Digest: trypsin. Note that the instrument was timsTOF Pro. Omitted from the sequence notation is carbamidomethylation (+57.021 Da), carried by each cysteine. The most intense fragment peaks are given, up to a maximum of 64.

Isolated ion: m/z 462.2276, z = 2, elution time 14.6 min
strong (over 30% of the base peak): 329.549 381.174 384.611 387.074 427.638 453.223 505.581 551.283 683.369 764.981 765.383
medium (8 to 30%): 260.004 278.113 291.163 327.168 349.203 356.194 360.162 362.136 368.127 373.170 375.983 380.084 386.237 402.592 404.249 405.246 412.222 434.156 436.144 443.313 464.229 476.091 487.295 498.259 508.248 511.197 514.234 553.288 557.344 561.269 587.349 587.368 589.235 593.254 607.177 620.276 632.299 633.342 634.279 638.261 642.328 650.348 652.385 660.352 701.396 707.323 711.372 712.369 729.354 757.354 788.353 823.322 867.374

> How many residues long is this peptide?
9 residues long.

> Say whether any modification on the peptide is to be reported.
Yes, it has oxidation on M5.

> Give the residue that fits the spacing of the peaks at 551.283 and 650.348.
Observed 99.065, residue mass 99.068, matched to valine (V).

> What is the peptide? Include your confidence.
GTDVM[+15.9949]LSGK (very strong)

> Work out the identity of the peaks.
765.383 = y7 | 551.283 = y5 | 453.223 = prec-H2O++ | 650.348 = y6 | 291.163 = y3 | 373.170 = b4 | 386.237 = y4-H2O | 404.249 = y4

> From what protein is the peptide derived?
Adenosylhomocysteinase (ahcY, Q9ABH0), residues 239 to 247.

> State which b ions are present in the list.
b4.

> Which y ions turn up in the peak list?
y3, y4, y5, y6 and y7.